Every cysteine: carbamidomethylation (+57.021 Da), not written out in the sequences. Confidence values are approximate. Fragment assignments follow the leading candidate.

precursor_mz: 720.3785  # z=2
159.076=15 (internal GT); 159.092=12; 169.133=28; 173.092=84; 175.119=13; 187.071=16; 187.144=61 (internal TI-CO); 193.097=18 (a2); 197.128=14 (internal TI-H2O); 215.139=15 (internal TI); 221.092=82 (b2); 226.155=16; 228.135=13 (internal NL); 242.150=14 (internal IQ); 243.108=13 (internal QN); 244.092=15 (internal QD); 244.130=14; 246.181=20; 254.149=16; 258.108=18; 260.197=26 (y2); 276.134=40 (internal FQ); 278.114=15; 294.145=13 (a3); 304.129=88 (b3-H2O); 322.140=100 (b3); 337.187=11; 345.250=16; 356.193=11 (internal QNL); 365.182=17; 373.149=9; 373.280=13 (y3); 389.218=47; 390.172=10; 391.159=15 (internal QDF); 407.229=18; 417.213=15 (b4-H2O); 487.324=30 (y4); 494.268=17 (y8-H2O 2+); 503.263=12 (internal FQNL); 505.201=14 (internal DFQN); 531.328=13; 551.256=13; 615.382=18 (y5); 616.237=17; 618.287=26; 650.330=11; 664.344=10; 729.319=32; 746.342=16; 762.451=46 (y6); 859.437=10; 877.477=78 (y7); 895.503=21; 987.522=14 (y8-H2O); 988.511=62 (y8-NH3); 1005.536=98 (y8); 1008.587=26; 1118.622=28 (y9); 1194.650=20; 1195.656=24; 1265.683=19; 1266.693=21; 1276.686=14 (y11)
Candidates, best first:
1. YGTIQDFQNLIK (prob. 99%)
Elemental formula: C66H102N16O20; Cleavages seen: 10 of 11; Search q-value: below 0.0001; Protein's organism: Ruegeria pomeroyi; Neutral mass: 1438.742 Da; Stretches of unproven order: I11-K12

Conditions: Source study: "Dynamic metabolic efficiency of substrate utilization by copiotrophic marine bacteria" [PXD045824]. The study covers Alteromonas macleodii and Ruegeria pomeroyi DSS-3. The sample: strain: DSS-3; material: cells; medium: glucose + acetate. The enzyme used for digestion was trypsin. Instrument: Orbitrap Fusion.